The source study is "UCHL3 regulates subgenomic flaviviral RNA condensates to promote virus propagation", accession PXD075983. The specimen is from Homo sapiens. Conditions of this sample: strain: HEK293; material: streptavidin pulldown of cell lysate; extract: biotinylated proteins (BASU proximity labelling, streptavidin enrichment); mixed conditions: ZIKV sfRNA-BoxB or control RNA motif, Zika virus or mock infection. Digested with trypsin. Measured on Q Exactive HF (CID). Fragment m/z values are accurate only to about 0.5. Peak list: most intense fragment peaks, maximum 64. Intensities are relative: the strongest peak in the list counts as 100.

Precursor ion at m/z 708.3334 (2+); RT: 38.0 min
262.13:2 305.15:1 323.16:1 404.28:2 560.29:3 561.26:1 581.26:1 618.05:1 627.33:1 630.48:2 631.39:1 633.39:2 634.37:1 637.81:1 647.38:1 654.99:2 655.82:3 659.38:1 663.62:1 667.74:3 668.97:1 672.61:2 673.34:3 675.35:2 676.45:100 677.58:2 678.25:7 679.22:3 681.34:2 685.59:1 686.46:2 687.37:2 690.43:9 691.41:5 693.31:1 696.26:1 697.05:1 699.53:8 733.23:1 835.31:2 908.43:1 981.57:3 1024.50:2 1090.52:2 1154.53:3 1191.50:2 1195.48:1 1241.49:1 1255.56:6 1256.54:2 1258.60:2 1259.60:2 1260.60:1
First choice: (+304.21)-M(+15.99)ENC(+57.02)LGESR
Chance of being right: 90%
Modifications: a TMTpro tag on the N-terminus, oxidation on M1 and carbamidomethylation on C4
Molecular formula: C49[13C]7H95N15[15N]2O21S2
Mass error: +1.2 ppm
Bond coverage: 1 of 8
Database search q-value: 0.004
Species: Homo sapiens
Precursor neutral mass: 1414.652 Da
Order taken from the database: M1-E7, S8-R9
Fragment annotation: precursor-H2O++ = 699.53 | b3-NH3 = 678.25 | b7 = 1154.53 | b3-NH3 isotope = 679.22 | y2 = 262.13